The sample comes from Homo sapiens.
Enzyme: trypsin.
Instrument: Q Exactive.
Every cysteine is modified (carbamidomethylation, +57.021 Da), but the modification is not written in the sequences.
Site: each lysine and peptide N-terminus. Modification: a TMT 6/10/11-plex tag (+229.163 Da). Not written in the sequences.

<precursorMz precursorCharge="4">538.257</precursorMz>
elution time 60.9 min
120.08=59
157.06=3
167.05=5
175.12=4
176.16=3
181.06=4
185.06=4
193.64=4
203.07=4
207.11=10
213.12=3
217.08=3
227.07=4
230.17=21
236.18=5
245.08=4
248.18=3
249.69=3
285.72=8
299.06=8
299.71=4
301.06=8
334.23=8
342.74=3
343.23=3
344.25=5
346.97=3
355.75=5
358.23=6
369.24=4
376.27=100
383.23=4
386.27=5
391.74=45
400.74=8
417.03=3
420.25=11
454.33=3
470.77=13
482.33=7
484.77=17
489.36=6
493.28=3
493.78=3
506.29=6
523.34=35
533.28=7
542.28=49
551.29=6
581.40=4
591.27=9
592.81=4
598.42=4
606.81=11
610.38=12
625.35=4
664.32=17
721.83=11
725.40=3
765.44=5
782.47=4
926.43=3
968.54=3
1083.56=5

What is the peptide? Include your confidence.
{"RIVS[+79.9663]DGEDEDDSFK": "near certain, 99%"}

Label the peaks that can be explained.
376.27 y1, 120.08 F immonium, 542.28 b8-H3PO4++, 391.74 b5-H3PO4++, 523.34 y2, 230.17 intact tag, 664.32 b10-H3PO4++, 484.77 b7-H3PO4++, 610.38 y3, 606.81 b9-H3PO4++, 420.25 b6-H3PO4++, 721.83 b11-H3PO4++, 591.27 b8++, 334.23 b4-H3PO4++, 482.33 b2-NH3, 386.27 b1, 1083.56 b8-H3PO4, 185.06 internal DS-H2O, 299.71 b3++, 193.64 b1++, 581.40 b3-NH3, 782.47 b5-H3PO4, 227.07 internal ED-H2O, 203.07 internal DS, 245.08 internal ED, 598.42 b3, 217.08 internal ED-CO, 725.40 y4, 968.54 b7-H3PO4